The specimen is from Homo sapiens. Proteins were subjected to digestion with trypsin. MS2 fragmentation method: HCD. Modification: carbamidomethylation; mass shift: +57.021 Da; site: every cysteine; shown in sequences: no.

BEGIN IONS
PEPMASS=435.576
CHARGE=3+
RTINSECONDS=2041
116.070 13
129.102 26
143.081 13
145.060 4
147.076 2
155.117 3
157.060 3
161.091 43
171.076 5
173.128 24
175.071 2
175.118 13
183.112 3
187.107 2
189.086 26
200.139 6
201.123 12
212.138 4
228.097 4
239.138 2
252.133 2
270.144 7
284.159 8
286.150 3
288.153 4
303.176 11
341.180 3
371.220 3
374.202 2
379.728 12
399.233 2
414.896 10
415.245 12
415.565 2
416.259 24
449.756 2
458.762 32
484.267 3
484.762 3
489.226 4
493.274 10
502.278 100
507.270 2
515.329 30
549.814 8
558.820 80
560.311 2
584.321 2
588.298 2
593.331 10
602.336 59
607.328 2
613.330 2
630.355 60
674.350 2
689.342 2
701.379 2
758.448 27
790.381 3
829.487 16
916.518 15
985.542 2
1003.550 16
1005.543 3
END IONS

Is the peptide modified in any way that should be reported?
No.

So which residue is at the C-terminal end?
That is arginine (R).

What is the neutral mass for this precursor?
1303.706 Da, which is the difference m/z − 1.00728 multiplied by 3.

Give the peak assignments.
147.076  internal SS-CO
157.060  internal SS-H2O
161.091  a2
171.076  b2-H2O
173.128  internal SL-CO
175.071  internal SS
175.118  y1
183.112  internal SL-H2O
189.086  b2
200.139  internal AK
201.123  internal SL
270.144  internal SLS-H2O
284.159  b3-H2O
286.150  y2-NH3
288.153  internal SLS
303.176  y2
374.202  internal SSAK
379.728  y6 2+
399.233  y3-NH3
415.245  y7 2+
416.259  y3
449.756  y8-H2O 2+
458.762  y8 2+
493.274  y9-H2O 2+
502.278  y9 2+
515.329  y4
549.814  y10-H2O 2+
558.820  y10 2+
593.331  y11-H2O 2+
602.336  y11 2+
613.330  y5-NH3
630.355  y5
758.448  y6
829.487  y7
916.518  y8
985.542  y9-H2O
1003.550  y9

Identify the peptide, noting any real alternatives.
TSLSSAKDVLQR - very high, 99%

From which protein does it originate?
MORC family CW-type zinc finger protein 1 (MORC1, Q86VD1), residues 316 to 327.

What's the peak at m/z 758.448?
What appears at m/z 758.448 is y6, namely the last 6 residues (KDVLQR), charge 1+.

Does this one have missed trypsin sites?
The peptide has 1, after K7.